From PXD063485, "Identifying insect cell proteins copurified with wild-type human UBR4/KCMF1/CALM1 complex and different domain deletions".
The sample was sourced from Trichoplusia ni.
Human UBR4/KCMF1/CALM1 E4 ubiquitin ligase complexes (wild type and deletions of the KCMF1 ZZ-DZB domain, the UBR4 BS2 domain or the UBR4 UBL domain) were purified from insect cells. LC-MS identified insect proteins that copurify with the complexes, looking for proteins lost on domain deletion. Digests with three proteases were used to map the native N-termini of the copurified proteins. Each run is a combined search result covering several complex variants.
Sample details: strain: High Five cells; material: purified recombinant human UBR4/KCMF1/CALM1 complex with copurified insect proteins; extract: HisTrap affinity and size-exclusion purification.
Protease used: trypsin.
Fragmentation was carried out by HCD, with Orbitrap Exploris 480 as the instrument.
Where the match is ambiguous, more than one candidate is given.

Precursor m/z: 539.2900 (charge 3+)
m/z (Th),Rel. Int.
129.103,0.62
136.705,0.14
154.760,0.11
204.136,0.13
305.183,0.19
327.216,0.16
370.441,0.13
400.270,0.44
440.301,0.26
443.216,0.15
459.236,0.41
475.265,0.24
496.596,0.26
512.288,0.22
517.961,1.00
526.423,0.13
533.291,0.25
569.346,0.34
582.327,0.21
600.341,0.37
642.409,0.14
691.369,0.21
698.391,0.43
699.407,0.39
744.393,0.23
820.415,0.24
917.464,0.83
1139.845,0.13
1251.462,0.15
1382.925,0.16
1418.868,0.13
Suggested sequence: KPSVTSVPEKEETGK, probability 99%
Mods: none
Error: +1.1 ppm
Intensity explained: 49%
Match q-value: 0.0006
Neutral mass: 1614.848 Da
Stretches of unproven order: P2-S6, K10-E12, G14-K15
Matched peaks: {"y2": 204.136, "y3": 305.183, "y6": 691.369, "y7": 820.415, "y8": 917.464, "y8²⁺": 459.236, "y14²⁺": 744.393, "y14³⁺": 496.596, "b6": 600.341, "b7": 699.407, "y1-H2O": 129.103, "b6-H2O": 582.327, "precursor-H2O³⁺": 533.291}